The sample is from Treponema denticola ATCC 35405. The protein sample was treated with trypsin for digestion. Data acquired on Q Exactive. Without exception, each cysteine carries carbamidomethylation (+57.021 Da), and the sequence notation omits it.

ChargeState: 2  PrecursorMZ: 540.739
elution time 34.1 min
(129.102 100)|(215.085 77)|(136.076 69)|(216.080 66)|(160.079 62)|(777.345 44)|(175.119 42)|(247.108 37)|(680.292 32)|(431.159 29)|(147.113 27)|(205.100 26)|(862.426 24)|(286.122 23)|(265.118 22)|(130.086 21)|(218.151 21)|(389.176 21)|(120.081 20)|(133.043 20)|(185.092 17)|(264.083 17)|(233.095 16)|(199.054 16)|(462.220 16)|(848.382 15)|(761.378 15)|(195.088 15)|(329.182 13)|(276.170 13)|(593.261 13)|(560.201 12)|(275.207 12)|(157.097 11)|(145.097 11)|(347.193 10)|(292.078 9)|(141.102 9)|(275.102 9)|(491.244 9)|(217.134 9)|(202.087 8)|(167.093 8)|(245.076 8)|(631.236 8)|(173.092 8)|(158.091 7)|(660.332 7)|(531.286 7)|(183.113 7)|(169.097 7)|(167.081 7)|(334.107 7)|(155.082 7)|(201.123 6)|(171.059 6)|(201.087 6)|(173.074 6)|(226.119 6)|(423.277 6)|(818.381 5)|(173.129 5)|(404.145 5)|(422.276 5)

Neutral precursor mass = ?
Applying (m/z − 1.00728) × 2 yields 1079.463 Da.

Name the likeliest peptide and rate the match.
MTAPSMDEAK, near certain

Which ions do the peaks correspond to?
129.10 y1-18; 215.09 b2-18; 777.35 y7; 680.29 y6; 431.16 int(PSMD); 147.11 y1; 205.10 a2; 286.12 b3-18; 130.09 y1-17; 218.15 y2; 389.18 y7^2+; 233.10 b2; 462.22 y4; 848.38 y8; 329.18 y3-18; 593.26 y5; 560.20 int(PSMDE); 347.19 y3; 631.24 int(PSMDEA); 334.11 int(SMD); 201.12 y2-17
Further peaks fit a co-eluting peptide: CMVTAGHTTEQLDR (3+), giving 175.12 y1; 292.08 b2; 531.29 y4; 660.33 y5; 761.38 y6; 862.43 y7